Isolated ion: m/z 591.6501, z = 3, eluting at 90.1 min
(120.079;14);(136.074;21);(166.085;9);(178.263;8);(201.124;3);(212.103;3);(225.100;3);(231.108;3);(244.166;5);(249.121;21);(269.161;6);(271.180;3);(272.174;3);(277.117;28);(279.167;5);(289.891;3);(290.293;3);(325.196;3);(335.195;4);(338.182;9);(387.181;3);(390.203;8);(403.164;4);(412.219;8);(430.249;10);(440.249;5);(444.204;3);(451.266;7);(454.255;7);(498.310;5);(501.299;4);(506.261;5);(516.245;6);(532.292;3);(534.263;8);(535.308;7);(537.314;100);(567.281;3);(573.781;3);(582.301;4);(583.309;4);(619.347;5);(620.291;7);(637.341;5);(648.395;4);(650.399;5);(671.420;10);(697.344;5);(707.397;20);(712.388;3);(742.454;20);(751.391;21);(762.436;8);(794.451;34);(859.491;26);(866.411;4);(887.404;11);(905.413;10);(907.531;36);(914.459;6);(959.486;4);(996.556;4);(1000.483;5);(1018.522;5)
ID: SHLLWNYPNLTVSTK [99%]
Modifications: none | Error: +1.6 ppm | Bonds covered: 10 of 14 | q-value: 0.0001 | Precursor neutral mass: 1771.928 Da | Order taken from the database: S1-H2, T11-V12, S13-K15
Ions assigned:
- imm(Y), 136.074
- b2, 225.100
- y3, 335.195
- b3, 338.182
- y8++, 430.249
- b4, 451.266
- b8++, 506.261
- y5, 535.308
- b5-H2O, 619.347
- b5, 637.341
- y6, 648.395
- b6, 751.391
- y7, 762.436
- y8, 859.491
- b7, 914.459

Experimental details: Sample conditions: organism: Saccharomyces cerevisiae. The proteins had been digested by trypsin. Note that fragmentation was by HCD.